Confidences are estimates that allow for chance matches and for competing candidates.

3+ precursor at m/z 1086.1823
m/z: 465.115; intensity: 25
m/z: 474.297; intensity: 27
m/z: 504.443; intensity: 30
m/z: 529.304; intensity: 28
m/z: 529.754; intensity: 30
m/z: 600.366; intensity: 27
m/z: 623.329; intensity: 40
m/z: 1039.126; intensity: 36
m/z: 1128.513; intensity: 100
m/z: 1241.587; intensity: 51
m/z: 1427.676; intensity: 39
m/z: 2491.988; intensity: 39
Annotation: [(623.329, "y4"), (1128.513, "y8"), (1241.587, "y9"), (1427.676, "y10")]
Candidate: KSPNSFGFVSPHDIGQMWIDQFDWVYR [possible, 60%]; alternatively something unlisted [possible, 40%]
Neutral mass: 3255.525 Da

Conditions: Conditions of this sample: organism: Helicobacter pylori. Enzyme: trypsin.